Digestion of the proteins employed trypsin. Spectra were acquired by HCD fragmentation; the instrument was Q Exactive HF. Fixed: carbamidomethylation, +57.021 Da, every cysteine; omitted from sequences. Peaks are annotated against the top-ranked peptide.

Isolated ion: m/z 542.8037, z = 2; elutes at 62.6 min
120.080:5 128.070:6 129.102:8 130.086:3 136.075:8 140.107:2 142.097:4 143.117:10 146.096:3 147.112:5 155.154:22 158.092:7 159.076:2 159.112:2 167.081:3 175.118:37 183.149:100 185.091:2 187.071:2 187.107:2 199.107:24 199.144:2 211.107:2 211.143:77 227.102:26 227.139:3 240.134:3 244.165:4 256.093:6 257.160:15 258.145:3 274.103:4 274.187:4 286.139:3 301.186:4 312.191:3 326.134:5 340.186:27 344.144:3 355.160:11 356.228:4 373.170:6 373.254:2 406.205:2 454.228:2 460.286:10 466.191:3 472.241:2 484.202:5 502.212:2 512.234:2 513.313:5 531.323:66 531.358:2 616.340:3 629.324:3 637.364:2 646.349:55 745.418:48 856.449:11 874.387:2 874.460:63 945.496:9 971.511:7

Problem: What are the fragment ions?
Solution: 175.118 is y1 +R, 274.187 is y2 +V, 373.254 is y3 +V, 460.286 is y4 +S, 531.323 is y5 +A, 646.349 is y6 +D, 745.418 is y7 +V, 874.460 is y8 +E, 945.496 is y9 +A, 140.107 is b1 +(+26.02)-I, 211.143 is b2 +A, 340.186 is b3 +E, 158.092 is y1-17, 257.160 is y2-17, 356.228 is y3-17, 513.313 is y5-18, 629.324 is y6-17, 856.449 is y8-18, 183.149 is a2, 312.191 is a3, 159.076 is int. AS, 159.112 is int. SV-28, 187.071 is int. DA, 187.107 is int. SV, 199.144 is int. VV, 240.134 is int. ASV-18, 256.093 is int. DAS-18, 258.145 is int. ASV, 274.103 is int. DAS, 286.139 is int. VDA, 326.134 is int. EVD-18, 344.144 is int. EVD, 373.170 is int. VDAS

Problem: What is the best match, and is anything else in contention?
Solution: (+26.02)-IAEVDASVVR
ID confidence: highly likely, 85%

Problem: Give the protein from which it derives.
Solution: Cytochrome b-c1 complex subunit 1, mitochondrial (UQCRC1, P31930), residues 433 to 442.

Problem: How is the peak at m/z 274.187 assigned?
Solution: Peak at m/z 274.187, assigned y2: the last 2 residues (VR), charge 1+.